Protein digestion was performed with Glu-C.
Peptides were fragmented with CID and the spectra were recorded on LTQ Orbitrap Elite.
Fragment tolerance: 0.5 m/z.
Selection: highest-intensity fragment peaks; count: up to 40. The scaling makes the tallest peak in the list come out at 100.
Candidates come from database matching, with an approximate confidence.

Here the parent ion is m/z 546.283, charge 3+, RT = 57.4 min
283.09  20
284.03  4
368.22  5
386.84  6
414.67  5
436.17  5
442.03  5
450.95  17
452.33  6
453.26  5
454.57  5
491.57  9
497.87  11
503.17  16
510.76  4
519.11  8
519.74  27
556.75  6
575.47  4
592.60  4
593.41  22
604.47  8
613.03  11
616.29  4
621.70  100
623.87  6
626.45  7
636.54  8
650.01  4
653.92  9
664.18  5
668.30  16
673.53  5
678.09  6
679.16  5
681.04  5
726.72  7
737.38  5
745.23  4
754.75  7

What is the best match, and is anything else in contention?
* (pyro)-QGNLGFHQRQLARE: 99%

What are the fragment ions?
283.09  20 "b3"
284.03  4 "unknown"
368.22  5 "unknown"
386.84  6 "unknown"
414.67  5 "unknown"
436.17  5 "b5-NH3"
442.03  5 "unknown"
450.95  17 "y7^2"
452.33  6 "unknown"
453.26  5 "unknown"
454.57  5 "unknown"
491.57  9 "unknown"
497.87  11 "unknown"
503.17  16 "unknown"
510.76  4 "unknown"
519.11  8 "unknown"
519.74  27 "y8^2"
556.75  6 "unknown"
575.47  4 "b10^2"
592.60  4 "unknown"
593.41  22 "unknown"
604.47  8 "unknown"
613.03  11 "unknown"
616.29  4 "y5"
621.70  100 "y10^2"
623.87  6 "unknown"
626.45  7 "unknown"
636.54  8 "unknown"
650.01  4 "unknown"
653.92  9 "unknown"
664.18  5 "unknown"
668.30  16 "unknown"
673.53  5 "unknown"
678.09  6 "y11^2"
679.16  5 "unknown"
681.04  5 "unknown"
726.72  7 "unknown"
737.38  5 "b7"
745.23  4 "unknown"
754.75  7 "unknown"

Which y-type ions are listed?
y5, y7, y8, y10 and y11.

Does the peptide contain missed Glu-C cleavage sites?
No site was missed.

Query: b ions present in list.
b3, b7 and b10.